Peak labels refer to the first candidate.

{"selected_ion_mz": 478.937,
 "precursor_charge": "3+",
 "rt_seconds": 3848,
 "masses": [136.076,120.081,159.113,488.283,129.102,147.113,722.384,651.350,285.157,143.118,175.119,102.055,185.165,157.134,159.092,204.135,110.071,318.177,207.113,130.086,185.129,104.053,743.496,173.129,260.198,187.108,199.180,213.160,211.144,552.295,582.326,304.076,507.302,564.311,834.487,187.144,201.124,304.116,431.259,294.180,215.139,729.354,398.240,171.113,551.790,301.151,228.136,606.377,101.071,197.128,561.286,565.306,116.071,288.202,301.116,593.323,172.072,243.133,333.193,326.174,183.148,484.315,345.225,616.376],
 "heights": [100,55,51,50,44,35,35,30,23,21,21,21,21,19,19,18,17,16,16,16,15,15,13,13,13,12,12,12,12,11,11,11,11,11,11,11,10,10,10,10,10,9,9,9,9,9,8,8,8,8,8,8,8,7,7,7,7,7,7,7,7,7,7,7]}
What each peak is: y1 (147.11) | y2 (204.14) | y3 (318.18) | y4 (431.26) | y5 (488.28) | y6 (651.35) | y6^2+ (326.17) | y7 (722.38) | b2 (172.07) | b3 (285.16) | b4 (398.24) | y1-H2O (129.10) | y1-NH3 (130.09) | y2-NH3 (187.11) | y3-NH3 (301.15) | b6-H2O (582.33) | imm(Y) (136.08)
Putative peptide: NGLLTTIAYGLNGK
Estimated confidence: confident
Elemental formula: C64H107N17O20; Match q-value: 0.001; Protein: Glycerol kinase (glpK, A0ABY0UYP2); Order taken from the database: N1-G2, T5-I7

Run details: Origin (species): Maribacter sp. MAR_2009_72. Sample conditions: strain: MAR_2009_72 (DSM 29384); material: cells; medium: HaHa_100V with 0.3 g/L casamino acids; treatment: galactose; dose: 2 g/L; time: harvest at OD600 0.25. The proteins had been digested by trypsin. Precursors were fragmented using HCD; instrument: Q Exactive HF.